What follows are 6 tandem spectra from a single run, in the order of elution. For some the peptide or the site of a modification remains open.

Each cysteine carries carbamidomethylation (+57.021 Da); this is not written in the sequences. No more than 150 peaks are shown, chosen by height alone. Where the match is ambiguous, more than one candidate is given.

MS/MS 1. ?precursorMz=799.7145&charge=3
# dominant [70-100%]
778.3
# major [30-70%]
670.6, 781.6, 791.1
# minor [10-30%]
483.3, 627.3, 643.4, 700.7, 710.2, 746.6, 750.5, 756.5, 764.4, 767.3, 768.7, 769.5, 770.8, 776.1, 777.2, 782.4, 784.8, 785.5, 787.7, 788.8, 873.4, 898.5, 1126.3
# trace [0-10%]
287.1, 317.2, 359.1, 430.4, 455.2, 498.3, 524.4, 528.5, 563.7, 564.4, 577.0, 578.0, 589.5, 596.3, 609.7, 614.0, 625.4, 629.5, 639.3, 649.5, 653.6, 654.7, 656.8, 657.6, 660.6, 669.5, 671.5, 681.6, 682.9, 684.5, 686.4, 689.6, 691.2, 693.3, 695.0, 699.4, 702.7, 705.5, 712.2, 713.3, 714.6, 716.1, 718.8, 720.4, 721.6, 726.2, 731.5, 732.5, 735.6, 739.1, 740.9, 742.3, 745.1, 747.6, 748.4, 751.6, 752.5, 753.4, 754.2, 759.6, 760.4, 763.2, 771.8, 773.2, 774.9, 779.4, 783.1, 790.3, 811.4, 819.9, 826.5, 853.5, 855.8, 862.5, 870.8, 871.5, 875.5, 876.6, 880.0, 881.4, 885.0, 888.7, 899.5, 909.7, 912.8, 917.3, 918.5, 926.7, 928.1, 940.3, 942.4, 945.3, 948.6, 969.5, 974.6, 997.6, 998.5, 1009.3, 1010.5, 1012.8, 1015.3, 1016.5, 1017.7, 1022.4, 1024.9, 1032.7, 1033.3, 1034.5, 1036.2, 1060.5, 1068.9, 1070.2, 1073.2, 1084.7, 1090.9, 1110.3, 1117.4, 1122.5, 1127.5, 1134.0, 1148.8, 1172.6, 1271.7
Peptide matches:
#1 (+43.01)-GSAAADNSRPTTVEVSTADFVMK	70%
Observed mass: 2396.122 Da
Fragment annotation: 639.3: y5, 710.2: y6, 811.4: y7, 898.5: y8, 997.6: y9, 714.6: y13++, 1034.5: y19++, 873.4: b9, 700.7: b14++, 750.5: b15++, 1126.3: b22++, 578.0: b12-H2O++, 627.3: b13-H2O++, 784.8: b16-H2O++, 899.5: y8 iso1, 998.5: y9 iso1

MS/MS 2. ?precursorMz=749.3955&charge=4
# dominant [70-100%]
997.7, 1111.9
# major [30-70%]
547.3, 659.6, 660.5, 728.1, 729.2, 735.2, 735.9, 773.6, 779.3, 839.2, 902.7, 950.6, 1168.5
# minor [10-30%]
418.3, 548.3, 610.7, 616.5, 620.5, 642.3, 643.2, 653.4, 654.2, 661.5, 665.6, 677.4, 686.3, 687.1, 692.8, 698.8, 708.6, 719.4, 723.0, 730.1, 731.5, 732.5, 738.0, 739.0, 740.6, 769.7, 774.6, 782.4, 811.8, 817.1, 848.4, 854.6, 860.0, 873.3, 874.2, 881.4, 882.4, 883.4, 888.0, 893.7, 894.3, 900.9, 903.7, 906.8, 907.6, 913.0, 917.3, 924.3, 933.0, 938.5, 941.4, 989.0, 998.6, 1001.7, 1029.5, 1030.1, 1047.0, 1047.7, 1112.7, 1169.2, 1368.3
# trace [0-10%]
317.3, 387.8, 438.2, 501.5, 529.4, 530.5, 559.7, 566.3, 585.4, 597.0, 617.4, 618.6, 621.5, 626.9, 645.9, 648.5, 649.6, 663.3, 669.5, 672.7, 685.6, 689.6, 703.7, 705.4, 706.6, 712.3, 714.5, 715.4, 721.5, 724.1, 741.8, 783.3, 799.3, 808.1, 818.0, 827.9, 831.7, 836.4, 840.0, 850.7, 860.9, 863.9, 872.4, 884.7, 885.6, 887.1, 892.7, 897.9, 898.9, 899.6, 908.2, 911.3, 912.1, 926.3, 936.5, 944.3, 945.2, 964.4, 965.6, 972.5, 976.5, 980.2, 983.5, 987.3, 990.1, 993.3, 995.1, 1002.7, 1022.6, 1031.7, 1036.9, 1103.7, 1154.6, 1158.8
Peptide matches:
#1 K(+43.01)DPIHRQAPSFDQLSTEVEILETGIK	35%
#2 (+43.01)-KDPIHRQAPSFDQLSTEVEILETGIK	25%
Observed mass: 2993.553 Da
Fragment annotation (best match): 317.3: y3, 418.3: y4, 547.3: y5, 660.5: y6, 773.6: y7, 902.7: y8, 1001.7: y9, 782.4: b13++, 839.2: b14++, 882.4: b15++, 933.0: b16++, 997.7: b17++, 1111.9: b19++, 1168.5: b20++, 779.3: b20+++, 1368.3: b24++, 950.6: b25+++, 548.3: y5 iso1, 661.5: y6 iso1, 774.6: y7 iso1, 903.7: y8 iso1, 1002.7: y9 iso1

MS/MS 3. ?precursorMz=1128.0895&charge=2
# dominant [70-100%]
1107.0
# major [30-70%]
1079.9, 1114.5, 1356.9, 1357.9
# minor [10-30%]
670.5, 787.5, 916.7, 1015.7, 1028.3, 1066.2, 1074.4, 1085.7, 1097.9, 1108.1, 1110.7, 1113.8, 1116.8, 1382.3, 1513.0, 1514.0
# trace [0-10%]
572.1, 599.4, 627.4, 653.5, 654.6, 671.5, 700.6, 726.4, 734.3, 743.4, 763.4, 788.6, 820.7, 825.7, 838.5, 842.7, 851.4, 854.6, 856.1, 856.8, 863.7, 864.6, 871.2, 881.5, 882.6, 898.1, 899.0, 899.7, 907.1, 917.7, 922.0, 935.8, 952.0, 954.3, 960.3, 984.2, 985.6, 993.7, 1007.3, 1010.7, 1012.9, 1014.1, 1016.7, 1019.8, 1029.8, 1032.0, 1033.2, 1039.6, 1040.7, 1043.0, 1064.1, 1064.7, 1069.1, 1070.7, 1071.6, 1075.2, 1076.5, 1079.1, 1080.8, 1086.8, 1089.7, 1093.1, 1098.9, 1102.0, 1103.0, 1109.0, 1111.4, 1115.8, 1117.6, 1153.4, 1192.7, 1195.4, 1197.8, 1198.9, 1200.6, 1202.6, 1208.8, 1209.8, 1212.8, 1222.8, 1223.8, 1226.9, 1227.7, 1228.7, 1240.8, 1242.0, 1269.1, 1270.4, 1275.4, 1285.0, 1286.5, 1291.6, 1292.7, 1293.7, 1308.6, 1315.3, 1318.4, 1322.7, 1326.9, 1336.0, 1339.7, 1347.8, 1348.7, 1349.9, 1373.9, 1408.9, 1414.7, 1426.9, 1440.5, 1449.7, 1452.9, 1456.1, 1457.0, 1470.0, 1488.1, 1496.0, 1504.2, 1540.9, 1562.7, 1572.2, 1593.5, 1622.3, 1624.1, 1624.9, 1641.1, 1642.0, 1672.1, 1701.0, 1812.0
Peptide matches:
#1 (+43.01)-LSWGKQGVEIVVESTGFFTK	65%
#2 LSWGK(+43.01)QGVEIVVESTGFFTK	20%
Source protein: Glyceraldehyde-3-phosphate dehydrogenase 1 (gapA, P09124)
Protein's organism: Bacillus subtilis
Observed mass: 2254.164 Da
Fragment annotation (best match): 599.4: y5, 700.6: y6, 787.5: y7, 916.7: y8, 1015.7: y9, 1114.5: y10, 1227.7: y11, 1356.9: y12, 1513.0: y14, 1641.1: y15, 1240.8: b11, 1209.8: y11-H2O, 881.5: b8-H2O, 1010.7: b9-H2O, 1222.8: b11-H2O, 1223.8: b11-NH3, 1113.8: a10, 788.6: y7 iso1, 917.7: y8 iso1, 1016.7: y9 iso1, 1228.7: y11 iso1, 1242.0: b11 iso1, 1357.9: y12 iso1, 1514.0: y14 iso1, 1642.0: y15 iso1

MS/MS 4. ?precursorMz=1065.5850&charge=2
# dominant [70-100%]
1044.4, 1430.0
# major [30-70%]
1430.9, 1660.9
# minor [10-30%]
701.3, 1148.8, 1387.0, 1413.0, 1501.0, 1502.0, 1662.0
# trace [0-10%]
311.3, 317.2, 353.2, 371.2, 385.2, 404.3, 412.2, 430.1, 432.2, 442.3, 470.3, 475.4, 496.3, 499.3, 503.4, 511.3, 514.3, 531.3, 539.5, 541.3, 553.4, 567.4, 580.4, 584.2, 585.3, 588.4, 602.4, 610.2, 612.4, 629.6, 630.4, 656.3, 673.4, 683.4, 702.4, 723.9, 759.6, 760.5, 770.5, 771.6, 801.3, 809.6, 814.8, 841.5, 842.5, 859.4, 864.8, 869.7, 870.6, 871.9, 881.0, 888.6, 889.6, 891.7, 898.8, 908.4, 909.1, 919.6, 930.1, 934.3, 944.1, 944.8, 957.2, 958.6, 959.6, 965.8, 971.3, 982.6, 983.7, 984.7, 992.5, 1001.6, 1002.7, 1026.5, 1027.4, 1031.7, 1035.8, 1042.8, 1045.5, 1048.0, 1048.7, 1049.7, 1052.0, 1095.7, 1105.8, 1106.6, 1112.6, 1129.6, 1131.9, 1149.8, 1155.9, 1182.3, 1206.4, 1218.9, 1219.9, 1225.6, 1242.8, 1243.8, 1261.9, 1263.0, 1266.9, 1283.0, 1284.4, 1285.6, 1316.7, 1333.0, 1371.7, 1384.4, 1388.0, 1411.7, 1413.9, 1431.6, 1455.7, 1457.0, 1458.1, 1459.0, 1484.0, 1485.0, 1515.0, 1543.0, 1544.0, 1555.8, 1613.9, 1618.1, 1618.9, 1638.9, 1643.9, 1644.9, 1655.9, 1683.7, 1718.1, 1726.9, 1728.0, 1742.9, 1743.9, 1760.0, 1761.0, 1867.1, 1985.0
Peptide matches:
#1 AEAVVCAPALFLEK(+43.01)LASAVK	90%
PTMs: carbamylation on K14
Calculated monoisotopic mass: 2129.1555 Da
Share of listed intensity explained: 59%
Source protein: Triosephosphate isomerase (tpiA, P27876)
Protein's organism: Bacillus subtilis
Observed mass: 2129.155 Da
Fragment annotation: 404.3: y4, 475.4: y5, 588.4: y6, 759.6: y7, 888.6: y8, 1001.6: y9, 1148.8: y10, 1261.9: y11, 1430.0: y13, 1501.0: y14, 1660.9: y15, 1760.0: y16, 930.1: y17++, 371.2: b4, 470.3: b5, 630.4: b6, 701.3: b7, 982.6: b10, 1129.6: b11, 1242.8: b12, 1543.0: b14, 1655.9: b15, 1726.9: b16, 1243.8: y11-H2O, 1413.0: y13-NH3, 1643.9: y15-NH3, 1742.9: y16-NH3, 612.4: b6-H2O, 683.4: b7-H2O, 1638.9: b15-NH3, 442.3: a5, 602.4: a6, 673.4: a7, 841.5: a9, 702.4: b7 iso1, 760.5: y7 iso1, 889.6: y8 iso1, 1002.7: y9 iso1, 1149.8: y10 iso1, 1263.0: y11 iso1, 1413.9: y13-NH3 iso1, 1430.9: y13 iso1, 1502.0: y14 iso1, 1644.9: y15-NH3 iso1, 1662.0: y15 iso1, 1728.0: b16 iso1, 1743.9: y16-NH3 iso1, 1761.0: y16 iso1

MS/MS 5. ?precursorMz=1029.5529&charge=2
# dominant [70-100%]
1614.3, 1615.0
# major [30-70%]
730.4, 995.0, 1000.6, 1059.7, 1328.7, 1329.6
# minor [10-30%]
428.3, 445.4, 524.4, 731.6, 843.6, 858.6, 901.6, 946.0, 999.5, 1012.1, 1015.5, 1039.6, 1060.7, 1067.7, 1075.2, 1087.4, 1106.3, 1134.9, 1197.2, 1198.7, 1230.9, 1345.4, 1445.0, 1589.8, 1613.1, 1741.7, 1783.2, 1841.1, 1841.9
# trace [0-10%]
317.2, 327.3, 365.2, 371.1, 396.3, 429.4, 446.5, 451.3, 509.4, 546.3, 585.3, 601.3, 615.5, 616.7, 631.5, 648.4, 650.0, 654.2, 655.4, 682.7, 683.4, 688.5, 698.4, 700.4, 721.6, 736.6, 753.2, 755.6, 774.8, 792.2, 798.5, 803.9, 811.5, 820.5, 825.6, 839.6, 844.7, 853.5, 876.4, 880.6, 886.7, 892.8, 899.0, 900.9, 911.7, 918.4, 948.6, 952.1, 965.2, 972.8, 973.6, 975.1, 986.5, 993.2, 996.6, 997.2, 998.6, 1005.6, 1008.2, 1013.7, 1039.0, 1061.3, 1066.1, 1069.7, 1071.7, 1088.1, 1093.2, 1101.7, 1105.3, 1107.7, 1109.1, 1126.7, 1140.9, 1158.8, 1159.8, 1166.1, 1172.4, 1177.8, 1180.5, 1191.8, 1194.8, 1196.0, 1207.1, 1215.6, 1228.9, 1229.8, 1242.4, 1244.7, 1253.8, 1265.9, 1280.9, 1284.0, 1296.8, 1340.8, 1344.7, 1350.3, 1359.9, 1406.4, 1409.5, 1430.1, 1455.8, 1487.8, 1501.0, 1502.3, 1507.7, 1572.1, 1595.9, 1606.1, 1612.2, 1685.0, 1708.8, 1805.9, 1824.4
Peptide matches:
#1 (+43.01)-LISITEEAVSELDGIQVAK	90%
PTMs: carbamylation on the N-terminus
Calculated monoisotopic mass: 2057.0892 Da
Share of listed intensity explained: 31%
Source protein: 5'-methylthioadenosine/S-adenosylhomocysteine nucleosidase (mtnN, O32028)
Protein's organism: Bacillus subtilis
Observed mass: 2057.091 Da
Fragment annotation: 317.2: y3, 445.4: y4, 615.5: y6, 730.4: y7, 843.6: y8, 972.8: y9, 1059.7: y10, 1158.8: y11, 1229.8: y12, 1487.8: y14, 700.4: b6, 999.5: b9, 1215.6: b11, 1328.7: b12, 1501.0: b14, 1841.1: b17, 428.3: y4-NH3, 825.6: y8-H2O, 1340.8: y13-H2O, 1685.0: y16-NH3, 682.7: b6-H2O, 811.5: b7-H2O, 1595.9: b15-H2O, 429.4: y4-NH3 iso1, 446.5: y4 iso1, 731.6: y7 iso1, 844.7: y8 iso1, 1060.7: y10 iso1, 1159.8: y11 iso1, 1329.6: b12 iso1, 1841.9: b17 iso1

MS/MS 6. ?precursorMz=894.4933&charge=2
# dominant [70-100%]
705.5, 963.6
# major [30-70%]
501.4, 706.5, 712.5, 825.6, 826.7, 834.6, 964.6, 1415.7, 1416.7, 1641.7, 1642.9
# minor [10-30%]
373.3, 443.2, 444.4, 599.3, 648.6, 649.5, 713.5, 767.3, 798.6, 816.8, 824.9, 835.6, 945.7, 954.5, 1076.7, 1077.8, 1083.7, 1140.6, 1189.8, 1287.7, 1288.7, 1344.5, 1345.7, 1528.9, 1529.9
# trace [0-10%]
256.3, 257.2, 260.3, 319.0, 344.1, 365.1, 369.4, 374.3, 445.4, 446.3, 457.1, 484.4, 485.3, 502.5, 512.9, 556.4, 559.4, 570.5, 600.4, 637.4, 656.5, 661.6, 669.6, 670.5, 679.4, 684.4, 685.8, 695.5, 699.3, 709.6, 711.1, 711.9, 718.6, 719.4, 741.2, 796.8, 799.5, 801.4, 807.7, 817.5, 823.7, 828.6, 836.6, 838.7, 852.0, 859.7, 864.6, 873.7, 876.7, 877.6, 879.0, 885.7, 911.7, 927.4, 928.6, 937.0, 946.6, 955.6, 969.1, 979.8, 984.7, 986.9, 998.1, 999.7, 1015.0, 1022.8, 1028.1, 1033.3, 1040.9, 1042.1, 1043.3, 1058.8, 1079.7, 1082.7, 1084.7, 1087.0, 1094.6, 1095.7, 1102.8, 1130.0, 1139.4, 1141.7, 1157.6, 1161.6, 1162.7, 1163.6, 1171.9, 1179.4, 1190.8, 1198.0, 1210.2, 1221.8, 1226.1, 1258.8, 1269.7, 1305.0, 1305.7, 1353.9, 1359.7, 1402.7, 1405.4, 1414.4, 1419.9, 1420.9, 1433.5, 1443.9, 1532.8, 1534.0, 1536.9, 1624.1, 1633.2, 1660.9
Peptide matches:
#1 (+43.01)-IVLDDLIEEGFGALIK	90%
PTMs: carbamylation on the N-terminus
Calculated monoisotopic mass: 1786.9717 Da
Share of listed intensity explained: 68%
Source protein: (R,R)-butanediol dehydrogenase (bdhA, O34788)
Protein's organism: Bacillus subtilis
Observed mass: 1786.972 Da
Fragment annotation: 260.3: y2, 373.3: y3, 444.4: y4, 501.4: y5, 648.6: y6, 705.5: y7, 834.6: y8, 963.6: y9, 1076.7: y10, 1189.8: y11, 1419.9: y13, 1532.8: y14, 767.3: y14++, 816.8: y15++, 256.3: b2, 369.4: b3, 599.3: b5, 712.5: b6, 825.6: b7, 954.5: b8, 1083.7: b9, 1140.6: b10, 1287.7: b11, 1415.7: b13, 1528.9: b14, 817.5: y8-NH3, 945.7: y9-H2O, 1269.7: b11-H2O, 684.4: a6, 374.3: y3 iso1, 445.4: y4 iso1, 502.5: y5 iso1, 600.4: b5 iso1, 649.5: y6 iso1, 706.5: y7 iso1, 713.5: b6 iso1, 826.7: b7 iso1, 835.6: y8 iso1, 955.6: b8 iso1, 964.6: y9 iso1, 1084.7: b9 iso1, 1141.7: b10 iso1, 1190.8: y11 iso1, 1288.7: b11 iso1, 1416.7: b13 iso1, 1420.9: y13 iso1, 1529.9: b14 iso1, 1534.0: y14 iso1

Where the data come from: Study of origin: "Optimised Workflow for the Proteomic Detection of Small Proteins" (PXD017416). The sample was prepared from Bacillus subtilis subsp. subtilis str. 168. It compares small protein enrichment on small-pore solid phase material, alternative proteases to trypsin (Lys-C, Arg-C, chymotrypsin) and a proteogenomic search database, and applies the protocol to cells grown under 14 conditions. Sample conditions: strain: 168 trp+; material: cells; extract: Lys-C digest; method: LTQ Orbitrap Elite, CID. Peptides were generated by digestion with trypsin. Fragmentation type: CID. MS2 resolution: low (0.5 m/z tolerance).